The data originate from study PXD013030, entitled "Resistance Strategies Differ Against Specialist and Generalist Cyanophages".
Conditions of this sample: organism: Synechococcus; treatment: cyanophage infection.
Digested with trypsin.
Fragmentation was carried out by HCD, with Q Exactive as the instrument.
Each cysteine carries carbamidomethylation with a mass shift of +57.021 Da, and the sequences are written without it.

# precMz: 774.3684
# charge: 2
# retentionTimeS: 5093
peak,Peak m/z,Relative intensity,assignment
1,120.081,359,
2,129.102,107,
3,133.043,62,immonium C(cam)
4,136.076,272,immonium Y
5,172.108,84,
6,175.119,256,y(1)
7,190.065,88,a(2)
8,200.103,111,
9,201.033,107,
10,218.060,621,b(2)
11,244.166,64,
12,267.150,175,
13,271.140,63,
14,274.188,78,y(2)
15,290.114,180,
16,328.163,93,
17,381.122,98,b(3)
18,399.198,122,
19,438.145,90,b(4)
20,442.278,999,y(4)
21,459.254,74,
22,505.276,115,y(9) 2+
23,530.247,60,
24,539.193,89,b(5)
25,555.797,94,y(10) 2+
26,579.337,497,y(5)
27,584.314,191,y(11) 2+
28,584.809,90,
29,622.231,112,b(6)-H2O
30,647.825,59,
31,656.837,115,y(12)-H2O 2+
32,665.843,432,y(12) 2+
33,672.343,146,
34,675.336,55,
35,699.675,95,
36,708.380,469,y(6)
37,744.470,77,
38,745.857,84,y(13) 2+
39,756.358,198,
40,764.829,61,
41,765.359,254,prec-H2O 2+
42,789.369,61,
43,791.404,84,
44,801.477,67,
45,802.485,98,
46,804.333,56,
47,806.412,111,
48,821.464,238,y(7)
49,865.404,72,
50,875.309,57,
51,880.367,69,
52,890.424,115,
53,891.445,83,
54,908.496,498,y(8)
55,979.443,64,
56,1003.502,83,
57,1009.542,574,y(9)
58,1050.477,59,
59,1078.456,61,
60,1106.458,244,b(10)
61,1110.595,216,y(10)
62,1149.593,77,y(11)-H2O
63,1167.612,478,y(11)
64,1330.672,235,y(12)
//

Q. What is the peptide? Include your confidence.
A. GCYGTTSIEHPAVR
Certainty: high

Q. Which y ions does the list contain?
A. y1, y2, y4, y5, y6, y7, y8, y9, y10, y11, y12 and y13.

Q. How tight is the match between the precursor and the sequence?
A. Using the theoretical m/z of 774.3672, one obtains an error of +1.6 ppm.

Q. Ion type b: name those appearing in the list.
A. b2, b3, b4, b5 and b10.

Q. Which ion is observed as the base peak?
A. m/z 442.278 represents y(4), namely the last 4 residues (PAVR), charge 1+.